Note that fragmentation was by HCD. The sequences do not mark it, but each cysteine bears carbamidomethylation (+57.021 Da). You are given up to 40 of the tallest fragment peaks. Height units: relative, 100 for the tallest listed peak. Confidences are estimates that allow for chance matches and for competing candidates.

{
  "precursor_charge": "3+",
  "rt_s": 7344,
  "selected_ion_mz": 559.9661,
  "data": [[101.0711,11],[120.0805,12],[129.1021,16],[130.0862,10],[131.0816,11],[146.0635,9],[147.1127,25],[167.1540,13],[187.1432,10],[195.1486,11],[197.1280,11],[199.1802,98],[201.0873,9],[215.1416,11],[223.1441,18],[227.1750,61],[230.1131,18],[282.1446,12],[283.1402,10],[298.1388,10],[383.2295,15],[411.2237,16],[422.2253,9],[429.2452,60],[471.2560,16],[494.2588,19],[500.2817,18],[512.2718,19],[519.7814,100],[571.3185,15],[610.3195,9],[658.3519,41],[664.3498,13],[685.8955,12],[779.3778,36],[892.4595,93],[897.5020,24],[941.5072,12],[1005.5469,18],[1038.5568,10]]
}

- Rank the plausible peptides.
  - [-17.0265]-QSVLTQPPSVSAAPGQK, 0.99

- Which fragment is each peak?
  immonium Q = 101.0711 | y1-H2O = 129.1021 | y1-NH3 = 130.0862 | y1 = 147.1127 | int. SAA = 230.1131 | int. PPS = 282.1446 | int. PGQ = 283.1402 | b3 = 298.1388 | a4 = 383.2295 | b4 = 411.2237 | y4 = 429.2452 | y10++ = 471.2560 | b5-H2O = 494.2588 | y5 = 500.2817 | b5 = 512.2718 | y11++ = 519.7814 | y6 = 571.3185 | y7 = 658.3519 | y10 = 941.5072 | y11 = 1038.5568

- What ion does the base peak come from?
  mz=519.7814; ion=y11++; description=the last 11 residues (PPSVSAAPGQK), charge 2+

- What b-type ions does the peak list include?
  b3, b4 and b5.